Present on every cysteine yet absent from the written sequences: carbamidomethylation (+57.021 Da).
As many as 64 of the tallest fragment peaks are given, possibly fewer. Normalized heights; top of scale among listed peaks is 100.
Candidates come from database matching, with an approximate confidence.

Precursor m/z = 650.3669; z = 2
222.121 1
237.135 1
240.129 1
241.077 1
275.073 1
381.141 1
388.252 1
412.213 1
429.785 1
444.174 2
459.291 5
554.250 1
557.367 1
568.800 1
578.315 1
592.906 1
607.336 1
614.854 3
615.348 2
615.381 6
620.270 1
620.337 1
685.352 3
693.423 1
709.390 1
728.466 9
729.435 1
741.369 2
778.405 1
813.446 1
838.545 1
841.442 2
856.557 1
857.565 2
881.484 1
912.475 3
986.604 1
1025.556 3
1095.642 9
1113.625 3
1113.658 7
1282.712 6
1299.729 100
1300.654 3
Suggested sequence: ADQEKLGVALQK
Assignment confidence: very high, 99%
PTMs: none
Chemical formula: C56H98N16O19
Error: -0.1 ppm
Bond coverage: 8 of 11
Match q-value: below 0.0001
From protein: Elongation factor G (fusA, B8H414)
Residues: 419-430
Order taken from the database: Q3-E4, G7-V8, Q11-K12
Ions assigned: 1299.73 -> precursor+; 1095.64 -> y10-H2O+; 728.47 -> y7+; 1113.66 -> y10+; 615.38 -> y6+; 459.29 -> y4+; 614.85 -> y11++; 912.48 -> b9+; 685.35 -> b6+; 1025.56 -> b10+; 841.44 -> b8+; 444.17 -> b4+; 388.25 -> y3+; 554.25 -> b5-H2O+; 856.56 -> y8+; 813.45 -> a8+; 568.80 -> b11-NH3++; 412.21 -> b8-H2O++

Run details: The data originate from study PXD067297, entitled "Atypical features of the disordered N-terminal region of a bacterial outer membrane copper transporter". The sample was sourced from Caulobacter vibrioides NA1000. The digestion used trypsin. The spectra were recorded on timsTOF Pro.